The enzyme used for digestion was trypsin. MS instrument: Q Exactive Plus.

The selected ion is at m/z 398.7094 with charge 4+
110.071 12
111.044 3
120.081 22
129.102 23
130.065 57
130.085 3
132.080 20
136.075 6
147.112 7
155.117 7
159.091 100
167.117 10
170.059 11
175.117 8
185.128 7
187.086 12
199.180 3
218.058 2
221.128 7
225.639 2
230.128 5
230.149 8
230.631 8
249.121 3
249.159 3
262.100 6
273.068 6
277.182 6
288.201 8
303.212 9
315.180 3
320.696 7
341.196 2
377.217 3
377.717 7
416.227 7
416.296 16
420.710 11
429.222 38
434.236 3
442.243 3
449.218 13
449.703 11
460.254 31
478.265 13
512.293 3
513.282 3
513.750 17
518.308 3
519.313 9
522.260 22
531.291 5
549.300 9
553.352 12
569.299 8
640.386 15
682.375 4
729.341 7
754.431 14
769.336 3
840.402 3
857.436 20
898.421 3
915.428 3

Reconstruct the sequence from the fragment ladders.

A precursor at m/z 398.7094 with charge 4+ means a neutral mass of 1590.808 Da.

The y ladder begins at 19.018 (water plus a proton) and is read from the C-terminus:
y1 147.112: +128.094 = K
y2 303.212: +156.100 = R
y3 416.296: +113.084 = L/I
y4 553.352: +137.056 = H
y5 640.386: +87.034 = S
y6 754.431: +114.045 = N
y7 857.436: +103.005 = C
Remaining mass between the last y ion and MH+: 734.38 = unidentified residues

b-ion ladder, read starting at the N-terminus, from a single proton (1.007):
b2 230.149: +229.142 = a gap that fits K + T (order open)
b3 377.217: +147.068 = F
b4 478.265: +101.048 = T
b5 549.300: +71.035 = A

b 549.300 plus y 857.436 differs from the neutral mass plus two protons by 186.09 = W

From these steps alone: (229.142 Da)FTAWCNSHLRK. Read L as L or I.

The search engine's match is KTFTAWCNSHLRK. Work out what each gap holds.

KT accounts for the 229.142 gap (calc. 229.143).
Its calculated mass is 1590.809 Da, and the precursor gives 1590.808.

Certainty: secure, 99%
Annotated peaks: 110.071 immonium H; 120.081 immonium F; 129.102 y1-H2O; 130.085 y1-NH3; 147.112 y1; 159.091 immonium W; 218.058 int. CN; 221.128 int. TF-CO; 230.149 b2; 230.631 b4-H2O++; 249.121 int. TF; 277.182 y4++; 303.212 y2; 320.696 y5++; 377.217 b3; 377.717 y6++; 416.296 y3; 420.710 y7-NH3++; 429.222 y7++; 460.254 b4-H2O; 478.265 b4; 513.750 y8-NH3++; 522.260 y8++; 531.291 b5-H2O; 549.300 b5; 553.352 y4; 640.386 y5; 754.431 y6; 857.436 y7